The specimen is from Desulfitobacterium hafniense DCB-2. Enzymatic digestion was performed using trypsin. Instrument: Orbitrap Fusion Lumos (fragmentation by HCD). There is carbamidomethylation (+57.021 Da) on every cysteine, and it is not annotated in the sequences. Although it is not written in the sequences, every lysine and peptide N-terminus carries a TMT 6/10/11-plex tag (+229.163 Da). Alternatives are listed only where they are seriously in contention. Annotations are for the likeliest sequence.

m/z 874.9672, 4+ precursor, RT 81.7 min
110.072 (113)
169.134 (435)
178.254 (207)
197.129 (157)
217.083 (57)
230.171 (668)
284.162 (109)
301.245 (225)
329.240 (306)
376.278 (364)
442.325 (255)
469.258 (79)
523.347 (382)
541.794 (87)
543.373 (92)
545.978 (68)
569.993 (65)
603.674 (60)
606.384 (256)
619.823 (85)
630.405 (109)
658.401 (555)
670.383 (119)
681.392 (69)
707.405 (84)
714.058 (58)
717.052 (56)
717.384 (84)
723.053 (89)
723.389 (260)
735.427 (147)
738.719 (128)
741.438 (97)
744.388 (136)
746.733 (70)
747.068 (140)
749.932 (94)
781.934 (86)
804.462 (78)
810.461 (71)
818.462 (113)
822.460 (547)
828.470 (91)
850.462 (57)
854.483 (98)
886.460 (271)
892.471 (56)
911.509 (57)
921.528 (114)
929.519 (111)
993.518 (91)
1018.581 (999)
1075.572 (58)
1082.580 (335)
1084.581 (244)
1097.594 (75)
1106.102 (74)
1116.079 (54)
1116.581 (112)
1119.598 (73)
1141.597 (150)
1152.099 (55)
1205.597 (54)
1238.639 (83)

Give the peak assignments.
y1 at 376.278 | y2 at 523.347 | y3 at 670.383 | y5 at 886.460 | y7 at 1082.580 | y7++ at 541.794 | b1 at 329.240 | b2 at 442.325 | b3 at 543.373 | b4 at 658.401 | b6 at 892.471 | b7 at 993.518 | b9 at 1205.597 | b10++ at 781.934 | b11++ at 850.462 | b17++ at 1116.079 | b17+++ at 744.388 | y3-CH4SO at 606.384 | y4-CH4SO at 735.427 | y5-CH4SO at 822.460 | y6-CH4SO at 921.528 | y7-CH4SO at 1018.581 | b5-CH4SO at 741.438 | b6-CH4SO at 828.470 | b7-CH4SO at 929.519 | b9-CH4SO at 1141.597 | a1 at 301.245 | a4 at 630.405 | internal-PVS at 284.162 | internal-DKHA at 681.392 | internal-PDKH at 707.405 | Imm-H at 110.072 | tag ion at 230.171 | b17++ iso1 at 1116.581

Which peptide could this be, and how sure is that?
VITDM[Oxidation]STPDKHATGTSNAIPVSEM[Oxidation]FK, 0.99

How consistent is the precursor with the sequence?
The expected m/z is 874.9622, making the error +5.7 ppm.

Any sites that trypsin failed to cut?
1, on the C-terminal side of K10.